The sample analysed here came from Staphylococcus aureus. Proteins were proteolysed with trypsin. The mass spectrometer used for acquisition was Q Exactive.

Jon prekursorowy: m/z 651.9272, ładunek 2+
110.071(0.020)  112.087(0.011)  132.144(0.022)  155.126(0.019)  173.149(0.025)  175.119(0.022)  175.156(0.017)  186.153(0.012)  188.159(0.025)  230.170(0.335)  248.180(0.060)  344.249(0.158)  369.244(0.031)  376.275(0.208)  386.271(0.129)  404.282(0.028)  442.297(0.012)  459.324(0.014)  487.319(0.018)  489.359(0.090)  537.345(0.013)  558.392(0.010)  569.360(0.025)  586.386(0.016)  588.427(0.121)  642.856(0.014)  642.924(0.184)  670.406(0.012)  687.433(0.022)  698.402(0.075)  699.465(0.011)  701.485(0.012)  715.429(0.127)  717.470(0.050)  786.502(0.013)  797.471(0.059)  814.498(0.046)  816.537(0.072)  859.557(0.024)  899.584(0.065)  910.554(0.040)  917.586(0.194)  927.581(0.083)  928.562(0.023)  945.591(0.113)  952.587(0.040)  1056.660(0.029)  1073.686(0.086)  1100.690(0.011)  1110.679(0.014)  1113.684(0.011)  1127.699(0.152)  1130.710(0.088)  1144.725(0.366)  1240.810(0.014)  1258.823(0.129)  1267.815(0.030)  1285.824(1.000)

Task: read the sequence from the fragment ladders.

The neutral mass of the precursor (m/z 651.9272, 2+) is 1301.840 Da.

We read the y series from the C-terminus, starting from water plus a proton (19.018):
y1 376.275: +357.257 = K(+229.16)
y2 489.359: +113.084 = L/I
y3 588.427: +99.068 = V
y4 717.470: +129.043 = E
y5 816.537: +99.067 = V
y6 917.586: +101.049 = T
Subtracting the last y ion from MH+: 385.26 = R with the terminal +229.16

b ions in order from the N-terminus, measured from a proton (1.007):
b1 386.271: +385.264 = R with the terminal +229.16
b2 487.319: +101.048 = T
b3 586.386: +99.067 = V
b4 715.429: +129.043 = E
b5 814.498: +99.069 = V
b6 927.581: +113.083 = L/I
Gap between the last b ion and the whole peptide (MH+, less water): 357.26 = K(+229.16)

The matched peptide reads [TMT6plex]-RTVEVLK[TMT6plex] and has a calculated mass of 1301.844 Da. Caveat: nothing in these steps tells L from I.

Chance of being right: 0.99
Annotated peaks: R-NH3 immonium 112.087, tag ion 230.170, y1 376.275, b1 386.271, a2 459.324, b2 487.319, y2 489.359, a3 558.392, b3-NH3 569.360, b3 586.386, y3 588.427, precursor-H2O^2+ 642.924, a4 687.433, b4-NH3 698.402, y4-H2O 699.465, b4 715.429, y4 717.470, a5 786.502, b5-NH3 797.471, b5 814.498, y5 816.537, a6 899.584, b6-NH3 910.554, y6 917.586, b6 927.581